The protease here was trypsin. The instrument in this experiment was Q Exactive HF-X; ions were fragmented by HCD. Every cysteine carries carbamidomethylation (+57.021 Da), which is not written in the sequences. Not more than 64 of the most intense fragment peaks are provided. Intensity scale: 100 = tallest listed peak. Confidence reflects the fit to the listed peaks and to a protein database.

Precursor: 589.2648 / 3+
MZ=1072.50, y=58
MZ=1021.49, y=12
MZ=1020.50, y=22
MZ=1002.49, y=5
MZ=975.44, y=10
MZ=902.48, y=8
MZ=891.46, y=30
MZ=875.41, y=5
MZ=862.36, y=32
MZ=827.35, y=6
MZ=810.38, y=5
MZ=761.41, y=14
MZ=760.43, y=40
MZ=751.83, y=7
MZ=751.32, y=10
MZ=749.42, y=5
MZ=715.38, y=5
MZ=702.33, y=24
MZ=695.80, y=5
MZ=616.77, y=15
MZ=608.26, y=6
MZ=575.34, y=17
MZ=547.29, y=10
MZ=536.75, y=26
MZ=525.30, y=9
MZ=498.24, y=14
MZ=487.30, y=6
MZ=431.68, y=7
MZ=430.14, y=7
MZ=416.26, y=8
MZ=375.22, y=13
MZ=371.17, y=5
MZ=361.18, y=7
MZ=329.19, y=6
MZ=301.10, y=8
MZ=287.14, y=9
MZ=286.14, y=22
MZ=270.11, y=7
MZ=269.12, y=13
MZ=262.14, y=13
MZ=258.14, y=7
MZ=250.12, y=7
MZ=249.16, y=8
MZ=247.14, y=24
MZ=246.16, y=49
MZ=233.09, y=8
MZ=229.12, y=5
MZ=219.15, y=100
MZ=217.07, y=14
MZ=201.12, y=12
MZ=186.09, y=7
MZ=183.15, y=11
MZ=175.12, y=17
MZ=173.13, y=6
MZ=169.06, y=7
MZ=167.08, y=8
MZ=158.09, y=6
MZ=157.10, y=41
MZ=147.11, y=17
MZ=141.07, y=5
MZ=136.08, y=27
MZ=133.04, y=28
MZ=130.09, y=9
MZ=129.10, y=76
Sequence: FVEGTCPLCGFHDAR
ID confidence: confident, 99%
Other candidates: nothing close
Formula: C76H112N22O23S2 | Theoretical neutral mass: 1764.7712 Da | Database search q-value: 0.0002 | Stretches of unproven order: F1-V2, G4-T5, G10-F11
Annotation: imm(C(cam)) = 133.04, y1-NH3 = 158.09, y1 = 175.12, a2 = 219.15, y2 = 246.16, b2 = 247.14, int. VEG = 286.14, y3 = 361.18, int. CPL = 371.17, y7^2 = 431.68, y4 = 498.24, y9^2 = 536.75, y10-NH3^2 = 608.26, y10^2 = 616.77, y12^2 = 695.80, y6 = 702.33, y13-H2O^2 = 751.32, y7 = 862.36, y8 = 975.44, y9 = 1072.50